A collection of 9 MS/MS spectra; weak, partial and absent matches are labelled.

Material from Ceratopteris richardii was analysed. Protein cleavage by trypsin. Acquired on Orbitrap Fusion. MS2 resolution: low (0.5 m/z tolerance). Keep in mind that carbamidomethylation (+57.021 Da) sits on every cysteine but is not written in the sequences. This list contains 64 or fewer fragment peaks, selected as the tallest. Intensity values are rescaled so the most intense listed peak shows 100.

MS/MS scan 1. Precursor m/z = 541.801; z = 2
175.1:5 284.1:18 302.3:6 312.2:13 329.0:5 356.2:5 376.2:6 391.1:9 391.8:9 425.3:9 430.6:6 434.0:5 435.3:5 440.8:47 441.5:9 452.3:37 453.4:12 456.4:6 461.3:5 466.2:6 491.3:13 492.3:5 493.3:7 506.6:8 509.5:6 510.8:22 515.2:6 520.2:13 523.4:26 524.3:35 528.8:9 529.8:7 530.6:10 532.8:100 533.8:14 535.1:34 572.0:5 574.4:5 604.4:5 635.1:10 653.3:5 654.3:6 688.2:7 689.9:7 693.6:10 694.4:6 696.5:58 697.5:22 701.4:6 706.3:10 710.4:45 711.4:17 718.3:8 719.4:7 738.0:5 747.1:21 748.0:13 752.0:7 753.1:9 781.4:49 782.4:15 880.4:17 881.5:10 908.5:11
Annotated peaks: y2 at 312.2, y3 at 425.3, y4 at 524.3, y6 at 710.4, y7 at 781.4, y8 at 880.4, y8^2 at 440.8, y9^2 at 491.3, b3 at 302.3, b9 at 908.5, b3-18 at 284.1, p-18^2 at 532.8, y6+i at 711.4, y7+i at 782.4, y8+i at 881.5
Proposed peptide: TTVAGEVLHR (confidence 98%)
Elemental formula: C46H79N15O15
Cleavages seen: 8 of 9
From protein: Uncharacterized protein (KP509_27G011600, A0A8T2RDX1)
Order taken from the database: G5-E6

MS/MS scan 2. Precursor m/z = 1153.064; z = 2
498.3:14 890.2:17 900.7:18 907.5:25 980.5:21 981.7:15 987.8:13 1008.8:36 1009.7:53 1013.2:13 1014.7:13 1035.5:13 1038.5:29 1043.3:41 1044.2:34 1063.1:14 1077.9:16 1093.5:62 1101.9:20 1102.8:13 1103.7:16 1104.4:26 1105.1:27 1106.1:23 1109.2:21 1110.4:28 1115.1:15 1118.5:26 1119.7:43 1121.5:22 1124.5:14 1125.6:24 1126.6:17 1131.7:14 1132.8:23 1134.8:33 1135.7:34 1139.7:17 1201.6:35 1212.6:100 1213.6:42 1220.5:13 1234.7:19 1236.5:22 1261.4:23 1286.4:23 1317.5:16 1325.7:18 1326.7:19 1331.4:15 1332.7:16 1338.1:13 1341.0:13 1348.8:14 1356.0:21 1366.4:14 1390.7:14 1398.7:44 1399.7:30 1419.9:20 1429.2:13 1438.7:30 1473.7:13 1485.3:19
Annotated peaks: no ion series assigned
Proposed peptide: unidentified

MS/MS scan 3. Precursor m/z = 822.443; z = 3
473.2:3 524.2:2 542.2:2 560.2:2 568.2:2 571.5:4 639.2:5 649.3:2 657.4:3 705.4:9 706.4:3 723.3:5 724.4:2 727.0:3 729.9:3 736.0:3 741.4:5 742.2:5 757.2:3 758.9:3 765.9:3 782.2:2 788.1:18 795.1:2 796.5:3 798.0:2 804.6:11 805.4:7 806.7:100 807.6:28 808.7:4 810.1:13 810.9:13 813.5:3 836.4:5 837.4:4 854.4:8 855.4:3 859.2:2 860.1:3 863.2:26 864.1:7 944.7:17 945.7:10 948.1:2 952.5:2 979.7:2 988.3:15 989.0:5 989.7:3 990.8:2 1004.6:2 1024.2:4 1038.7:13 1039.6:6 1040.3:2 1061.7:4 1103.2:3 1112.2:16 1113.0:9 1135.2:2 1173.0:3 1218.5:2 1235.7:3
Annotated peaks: y7 at 649.3, y12^2 at 571.5, y16^2 at 806.7, y17^2 at 863.2, y19^2 at 988.3, y20^2 at 1038.7, y21^2 at 1112.2, b6 at 741.4, b7 at 854.4, b6-18 at 723.3, b7-18 at 836.4, y18^2 or b17^2 at 944.7, b6-18+i at 724.4, b7+i at 855.4
Proposed peptide: EIFTSYLPPFEPGKPIAGFGVAK (confidence 90%)
Elemental formula: C120H177N25O31
Cleavages seen: 7 of 22
From protein: Enoyl reductase (ER) domain-containing protein (KP509_22G010700, A0A8T2S5C2)
Order taken from the database: E1-I2, S5-Y6, P8-E11, P12-I16, A17-K23

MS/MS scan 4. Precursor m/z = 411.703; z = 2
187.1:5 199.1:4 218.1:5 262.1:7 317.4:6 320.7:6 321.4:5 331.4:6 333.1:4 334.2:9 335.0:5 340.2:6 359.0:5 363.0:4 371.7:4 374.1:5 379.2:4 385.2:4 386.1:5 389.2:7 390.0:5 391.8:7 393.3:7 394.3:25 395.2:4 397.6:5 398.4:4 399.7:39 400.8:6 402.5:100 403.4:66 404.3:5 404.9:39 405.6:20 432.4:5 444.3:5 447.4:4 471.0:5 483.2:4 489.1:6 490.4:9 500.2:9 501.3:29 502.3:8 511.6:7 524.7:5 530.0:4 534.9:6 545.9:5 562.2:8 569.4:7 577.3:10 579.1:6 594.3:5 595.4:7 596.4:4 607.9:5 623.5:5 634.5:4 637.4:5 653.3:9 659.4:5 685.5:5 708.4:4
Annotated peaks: no ion series assigned
Proposed peptide: unidentified

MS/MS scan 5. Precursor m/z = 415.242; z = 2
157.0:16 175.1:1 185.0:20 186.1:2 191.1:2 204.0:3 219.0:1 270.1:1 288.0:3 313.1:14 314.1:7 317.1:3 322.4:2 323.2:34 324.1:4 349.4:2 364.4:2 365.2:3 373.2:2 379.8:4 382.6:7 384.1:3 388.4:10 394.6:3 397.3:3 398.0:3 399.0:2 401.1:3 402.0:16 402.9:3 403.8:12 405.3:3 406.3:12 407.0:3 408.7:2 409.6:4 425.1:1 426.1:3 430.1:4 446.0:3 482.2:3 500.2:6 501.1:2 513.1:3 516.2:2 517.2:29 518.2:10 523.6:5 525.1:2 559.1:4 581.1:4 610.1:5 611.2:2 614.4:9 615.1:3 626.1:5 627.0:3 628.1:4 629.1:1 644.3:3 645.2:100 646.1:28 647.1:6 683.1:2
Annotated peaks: y2 at 204.0, y3 at 317.1, y5 at 517.2, y6 at 645.2, y6^2 at 323.2, b2 at 185.0, b3 at 313.1, b4 at 384.1, b5 at 513.1, a2 at 157.0, p-18^2 at 406.3, y5+i at 518.2, y6+i at 646.1
Proposed peptide: AIQAEIGK (confidence 98%)
Elemental formula: C36H64N10O12
Cleavages seen: 5 of 7
From protein: 5-methyltetrahydropteroyltriglutamate--homocysteine S-methyltransferase (KP509_12G086700, A0A8T2TNS2)
Order taken from the database: A1-I2, G7-K8

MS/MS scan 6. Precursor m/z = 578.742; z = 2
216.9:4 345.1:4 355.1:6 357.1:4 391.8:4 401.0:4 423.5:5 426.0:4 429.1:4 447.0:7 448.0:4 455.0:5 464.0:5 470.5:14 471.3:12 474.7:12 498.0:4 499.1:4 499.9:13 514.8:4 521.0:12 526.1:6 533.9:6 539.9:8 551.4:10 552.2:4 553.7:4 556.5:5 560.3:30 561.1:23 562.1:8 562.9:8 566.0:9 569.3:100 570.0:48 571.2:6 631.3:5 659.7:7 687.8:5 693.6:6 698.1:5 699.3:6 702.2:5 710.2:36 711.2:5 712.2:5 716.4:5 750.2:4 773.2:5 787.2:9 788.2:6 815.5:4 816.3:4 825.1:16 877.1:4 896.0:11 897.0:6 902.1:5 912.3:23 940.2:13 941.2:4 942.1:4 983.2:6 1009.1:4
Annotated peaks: y6 at 710.2, y7 at 825.1, y8 at 940.2, y8^2 at 470.5, y9^2 at 521.0, b2 at 216.9, b4 at 447.0, p-18^2 at 569.3, y6+i at 711.2, y8+i at 941.2
Proposed peptide: DTDDPSTYSR (confidence 65%) / something unlisted (confidence 35%)

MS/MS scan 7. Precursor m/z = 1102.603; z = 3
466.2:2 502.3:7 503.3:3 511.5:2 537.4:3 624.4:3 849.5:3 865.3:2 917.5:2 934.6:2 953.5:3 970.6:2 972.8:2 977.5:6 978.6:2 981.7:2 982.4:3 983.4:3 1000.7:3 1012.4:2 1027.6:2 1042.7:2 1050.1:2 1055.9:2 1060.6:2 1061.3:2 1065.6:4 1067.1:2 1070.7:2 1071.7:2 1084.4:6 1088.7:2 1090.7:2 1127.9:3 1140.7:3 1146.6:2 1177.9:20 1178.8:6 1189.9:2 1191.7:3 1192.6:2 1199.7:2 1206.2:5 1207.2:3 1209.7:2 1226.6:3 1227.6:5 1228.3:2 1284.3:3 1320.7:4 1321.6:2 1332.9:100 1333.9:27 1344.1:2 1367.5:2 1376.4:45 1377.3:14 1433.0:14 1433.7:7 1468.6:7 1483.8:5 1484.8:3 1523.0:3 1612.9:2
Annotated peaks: y22^2 at 1177.9, y25^2 at 1332.9, y26^2 at 1376.4, y27^2 at 1433.0, b6-18 at 537.4, b7-18 at 624.4, b12-18 at 1088.7
Proposed peptide: VASIALSPNVPGQIFVGLMVNPPKPGDISYPK (confidence 60%) / something unlisted (confidence 40%)

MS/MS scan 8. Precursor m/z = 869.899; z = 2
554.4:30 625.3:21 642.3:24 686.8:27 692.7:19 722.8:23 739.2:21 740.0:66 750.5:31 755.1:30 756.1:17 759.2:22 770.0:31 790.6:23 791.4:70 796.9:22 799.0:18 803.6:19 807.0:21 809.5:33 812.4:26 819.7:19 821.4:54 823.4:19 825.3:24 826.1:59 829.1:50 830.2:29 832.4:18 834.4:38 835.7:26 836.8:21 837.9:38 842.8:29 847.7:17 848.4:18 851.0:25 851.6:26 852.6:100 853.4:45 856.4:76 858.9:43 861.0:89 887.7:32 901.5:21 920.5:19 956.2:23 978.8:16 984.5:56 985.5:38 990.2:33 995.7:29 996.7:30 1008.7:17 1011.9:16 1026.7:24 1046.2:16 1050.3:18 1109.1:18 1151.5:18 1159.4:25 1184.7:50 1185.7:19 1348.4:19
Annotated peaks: y4 at 554.4, y5 at 625.3, y7 at 809.5, y10 at 1184.7, y15^2 at 819.7, b10-17 at 1026.7, p-18^2 at 861.0
Proposed peptide: TGPEGLNNM[Oxidation]LAAYEDK (confidence 70%) / something unlisted (confidence 30%)

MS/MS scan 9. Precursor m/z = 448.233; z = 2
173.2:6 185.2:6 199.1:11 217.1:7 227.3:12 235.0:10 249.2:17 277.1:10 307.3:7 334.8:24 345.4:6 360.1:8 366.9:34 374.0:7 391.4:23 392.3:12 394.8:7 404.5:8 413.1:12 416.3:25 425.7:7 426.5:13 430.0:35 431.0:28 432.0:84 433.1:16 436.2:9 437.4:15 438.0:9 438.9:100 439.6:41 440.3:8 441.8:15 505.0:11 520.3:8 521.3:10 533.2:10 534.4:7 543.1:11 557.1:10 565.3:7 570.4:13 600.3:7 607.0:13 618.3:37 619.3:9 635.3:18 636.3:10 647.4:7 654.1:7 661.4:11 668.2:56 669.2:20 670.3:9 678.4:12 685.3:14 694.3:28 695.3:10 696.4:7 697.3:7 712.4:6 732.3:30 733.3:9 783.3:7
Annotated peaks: y4 at 520.3, y5 at 635.3, y6 at 732.3, y6^2 at 366.9, b5-18 or y5-17 at 618.3, p-18^2 at 438.9, y6+i at 733.3
Proposed peptide: YPDM[Oxidation]IIK (confidence 60%) / something unlisted (confidence 40%)